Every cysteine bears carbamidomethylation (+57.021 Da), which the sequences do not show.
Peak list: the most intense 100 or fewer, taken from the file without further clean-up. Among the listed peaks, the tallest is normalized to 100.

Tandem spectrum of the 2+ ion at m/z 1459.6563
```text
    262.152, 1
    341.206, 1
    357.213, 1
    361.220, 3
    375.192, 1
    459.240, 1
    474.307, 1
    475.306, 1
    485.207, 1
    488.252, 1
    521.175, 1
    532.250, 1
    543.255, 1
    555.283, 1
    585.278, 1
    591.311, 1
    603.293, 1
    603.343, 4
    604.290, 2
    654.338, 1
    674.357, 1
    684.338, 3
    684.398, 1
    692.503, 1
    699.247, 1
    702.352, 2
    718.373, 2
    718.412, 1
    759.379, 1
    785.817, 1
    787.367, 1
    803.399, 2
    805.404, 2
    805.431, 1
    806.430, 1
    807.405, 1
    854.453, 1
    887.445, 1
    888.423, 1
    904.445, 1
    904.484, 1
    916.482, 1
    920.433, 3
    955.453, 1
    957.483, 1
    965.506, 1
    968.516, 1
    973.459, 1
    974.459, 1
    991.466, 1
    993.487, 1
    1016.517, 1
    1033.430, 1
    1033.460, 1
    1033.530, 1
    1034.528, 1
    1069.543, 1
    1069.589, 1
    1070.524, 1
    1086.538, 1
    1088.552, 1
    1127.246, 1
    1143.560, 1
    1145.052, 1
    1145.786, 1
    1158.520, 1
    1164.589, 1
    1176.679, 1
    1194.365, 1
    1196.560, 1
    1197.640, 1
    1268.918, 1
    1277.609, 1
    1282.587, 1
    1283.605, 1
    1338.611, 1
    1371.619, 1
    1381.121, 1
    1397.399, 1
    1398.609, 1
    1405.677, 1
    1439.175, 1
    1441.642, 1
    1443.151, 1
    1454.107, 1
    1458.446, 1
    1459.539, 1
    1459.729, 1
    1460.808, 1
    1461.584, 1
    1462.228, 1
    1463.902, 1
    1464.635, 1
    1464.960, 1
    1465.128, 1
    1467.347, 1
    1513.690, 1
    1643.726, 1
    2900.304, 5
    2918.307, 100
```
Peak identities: y2 at 262.152; y3 at 361.220; y4 at 474.307; y5 at 603.343; y6 at 718.373; y7 at 805.404; y8 at 920.433; y9 at 1033.530; y21²⁺ at 1158.520; b4 at 357.213; b5 at 488.252; b7 at 702.352; b8 at 803.399; b9 at 904.445; b10 at 991.466; b6-H2O at 585.278; b7-H2O at 684.338; b10-H2O at 973.459; b11-H2O at 1086.538; b12-H2O at 1143.560; a7 at 674.357; p at 2918.307; b10-H2O M+1 at 974.459
Peptide: AATIMDVTTSLGDEDDSYLDSDEIVSR
Confidence: 0.90
Alternative assignments: -
Calculated monoisotopic mass: 2917.3023 Da; Mass error: -1.4 ppm; Cleavages seen: 15 of 26; Source protein: NTR domain-containing protein (A0A8C9XU68); Location: 420-446; Neutral mass: 2917.298 Da; Residues whose order the peaks leave open: A1-I4, L11-Y18, S26-R27

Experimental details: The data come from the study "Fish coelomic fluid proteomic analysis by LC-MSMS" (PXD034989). Protease for the digest: trypsin. For these measurements the instrument was timsTOF Pro.